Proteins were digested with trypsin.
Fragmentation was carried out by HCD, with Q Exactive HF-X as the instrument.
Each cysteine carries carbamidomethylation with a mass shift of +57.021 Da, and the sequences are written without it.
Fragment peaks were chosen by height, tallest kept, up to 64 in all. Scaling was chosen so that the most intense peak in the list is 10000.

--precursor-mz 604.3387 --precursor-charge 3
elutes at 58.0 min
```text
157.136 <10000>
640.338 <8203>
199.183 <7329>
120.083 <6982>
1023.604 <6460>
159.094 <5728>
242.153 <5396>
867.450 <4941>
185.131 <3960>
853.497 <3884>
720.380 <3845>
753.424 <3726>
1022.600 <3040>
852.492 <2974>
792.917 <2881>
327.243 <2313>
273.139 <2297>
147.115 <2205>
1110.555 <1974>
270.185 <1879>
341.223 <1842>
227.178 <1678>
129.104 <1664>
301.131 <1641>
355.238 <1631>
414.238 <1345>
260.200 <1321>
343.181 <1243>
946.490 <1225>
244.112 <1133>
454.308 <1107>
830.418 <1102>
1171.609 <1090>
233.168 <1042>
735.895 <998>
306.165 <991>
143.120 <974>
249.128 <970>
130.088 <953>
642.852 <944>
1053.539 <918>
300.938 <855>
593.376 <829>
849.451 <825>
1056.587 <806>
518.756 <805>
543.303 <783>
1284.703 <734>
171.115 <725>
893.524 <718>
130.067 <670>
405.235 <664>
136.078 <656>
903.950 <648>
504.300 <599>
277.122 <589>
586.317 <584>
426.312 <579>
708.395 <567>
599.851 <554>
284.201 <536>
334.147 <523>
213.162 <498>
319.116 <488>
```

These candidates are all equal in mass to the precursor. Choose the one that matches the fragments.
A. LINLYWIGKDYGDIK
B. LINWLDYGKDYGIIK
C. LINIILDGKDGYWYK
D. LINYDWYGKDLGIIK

LINWLDYGKDYGIIK, option B. How many b and y ions match? 8 for A, 14 for B, 7 for C and 7 for D.

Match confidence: 0.99
Peaks accounted for: [(129.10, "y_1-H2O+"), (130.09, "y_1-NH3+"), (136.08, "Y immonium"), (147.12, "y_1+"), (159.09, "W immonium"), (199.18, "a_2+"), (227.18, "b_2+"), (260.20, "y_2+"), (284.20, "internal GII"), (341.22, "b_3+"), (543.30, "b_9-H2O++"), (586.32, "y_10++"), (593.38, "y_5+"), (642.85, "y_11++"), (708.40, "y_6+"), (735.90, "y_12++"), (792.92, "y_13++"), (849.45, "y_14++"), (893.52, "y_8+"), (1056.59, "y_9+"), (1171.61, "y_10+"), (1284.70, "y_11+")]
Probably mixed in: VGWFDTVVMR (2+), giving y_2+ 306.17, b_3+ 343.18, y_3+ 405.24, y_4+ 504.30, y_6+ 720.38, y_7+ 867.45, y_8+ 1053.54, y_9+ 1110.56